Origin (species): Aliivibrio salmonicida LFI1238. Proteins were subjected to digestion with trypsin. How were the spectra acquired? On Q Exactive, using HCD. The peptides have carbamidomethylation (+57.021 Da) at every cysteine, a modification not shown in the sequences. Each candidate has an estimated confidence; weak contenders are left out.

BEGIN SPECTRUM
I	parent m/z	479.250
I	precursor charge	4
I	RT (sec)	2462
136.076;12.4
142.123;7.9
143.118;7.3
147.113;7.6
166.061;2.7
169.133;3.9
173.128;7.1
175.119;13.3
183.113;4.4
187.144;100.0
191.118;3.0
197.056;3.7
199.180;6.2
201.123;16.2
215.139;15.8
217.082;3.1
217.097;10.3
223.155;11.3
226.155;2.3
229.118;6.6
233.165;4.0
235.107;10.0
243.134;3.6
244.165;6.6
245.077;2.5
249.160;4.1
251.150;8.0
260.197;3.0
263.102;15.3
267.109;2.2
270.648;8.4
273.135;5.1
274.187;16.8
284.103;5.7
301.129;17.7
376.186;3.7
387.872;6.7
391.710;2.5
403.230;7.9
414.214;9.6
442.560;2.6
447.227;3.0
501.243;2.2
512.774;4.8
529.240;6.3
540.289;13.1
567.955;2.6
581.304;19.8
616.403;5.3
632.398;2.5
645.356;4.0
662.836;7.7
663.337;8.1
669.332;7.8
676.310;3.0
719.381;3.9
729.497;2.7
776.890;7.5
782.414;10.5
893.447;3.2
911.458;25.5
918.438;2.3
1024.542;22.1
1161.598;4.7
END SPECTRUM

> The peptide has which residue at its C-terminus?
R, that is, arginine.

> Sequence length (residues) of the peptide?
15 residues long.

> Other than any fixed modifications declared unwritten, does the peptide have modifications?
The answer is no.

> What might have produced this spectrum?
TIFDIYHIELEHEVR [99%]

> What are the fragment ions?
175.119 (y1); 274.187 (y2); 403.230 (y3); 540.289 (y4); 270.648 (y4^2); 669.332 (y5); 782.414 (y6); 391.710 (y6^2); 911.458 (y7); 1024.542 (y8); 512.774 (y8^2); 1161.598 (y9); 581.304 (y9^2); 387.872 (y9^3); 662.836 (y10^2); 719.381 (y11^2); 776.890 (y12^2); 215.139 (b2); 893.447 (y7-18); 447.227 (y7-18^2); 187.144 (a2); 201.123 (int DI-28); 223.155 (int HI-28); 229.118 (int DI); 235.107 (int FD-28); 243.134 (int IE); 251.150 (int HI); 263.102 (int FD); 267.109 (int EH); 273.135 (int YH-28); 301.129 (int YH); 376.186 (int IFD); 414.214 (int IYH); 529.240 (int DIYH); 136.076 (Y immonium); 663.337 (y10^2 iso1)